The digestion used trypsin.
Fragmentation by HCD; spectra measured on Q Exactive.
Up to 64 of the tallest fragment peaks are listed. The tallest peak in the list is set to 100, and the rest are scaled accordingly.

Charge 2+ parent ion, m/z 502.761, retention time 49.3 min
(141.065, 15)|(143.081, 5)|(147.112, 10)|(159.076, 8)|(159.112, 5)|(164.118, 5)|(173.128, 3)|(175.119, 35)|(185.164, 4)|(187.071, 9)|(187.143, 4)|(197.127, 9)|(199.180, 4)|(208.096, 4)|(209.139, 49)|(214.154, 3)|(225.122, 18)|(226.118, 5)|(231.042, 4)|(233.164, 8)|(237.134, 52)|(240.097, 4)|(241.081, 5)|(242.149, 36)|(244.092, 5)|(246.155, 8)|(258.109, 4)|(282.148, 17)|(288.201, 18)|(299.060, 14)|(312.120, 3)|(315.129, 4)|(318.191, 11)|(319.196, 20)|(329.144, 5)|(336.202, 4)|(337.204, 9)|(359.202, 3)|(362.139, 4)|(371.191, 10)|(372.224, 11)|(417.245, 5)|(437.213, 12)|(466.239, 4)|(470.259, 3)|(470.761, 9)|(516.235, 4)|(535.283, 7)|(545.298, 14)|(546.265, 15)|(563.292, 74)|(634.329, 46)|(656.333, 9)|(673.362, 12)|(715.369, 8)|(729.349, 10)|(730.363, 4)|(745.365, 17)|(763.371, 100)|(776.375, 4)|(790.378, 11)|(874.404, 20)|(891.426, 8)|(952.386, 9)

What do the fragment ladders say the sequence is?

The precursor, m/z 502.761 with charge state 2+, has neutral mass 1003.507 Da.

y ions: C-terminus first, starting mass water plus a proton (19.018):
y1 175.119: +156.101 = R
y(n) 466.239: +291.120 = a gap that may be Q + Y (this step gives no order)
y(n) 563.292: +97.053 = P
y(n) 634.329: +71.037 = A
y(n) 763.371: +129.042 = E
y(n) 891.426: +128.055 = Q
From: last y ion; to: whole peptide (MH+); difference: 113.09 = L/I

Beginning at a proton (1.007), read the b ions from the N-terminus:
b2 242.149: +241.142 = a gap that may be L/I + Q (this step gives no order)
b3 371.191: +129.042 = E

What the steps support is LQEAP<291.120>R; they leave the rest open. Read L as L or I.

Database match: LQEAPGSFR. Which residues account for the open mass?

- GSF: calculated 291.122, observed 291.120
Total: 1003.509 Da calculated, 1003.507 Da from the precursor.

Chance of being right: 99%
What each peak is:
175.119  y1
214.154  a2
225.122  b2-NH3
226.118  int. APG
240.097  int. QE-H2O
242.149  b2
258.109  int. QE
282.148  y5++
329.144  int. QEA
371.191  b3
437.213  y8-H2O++
466.239  y4
546.265  y5-NH3
563.292  y5
634.329  y6
745.365  y7-H2O
763.371  y7
874.404  y8-NH3
891.426  y8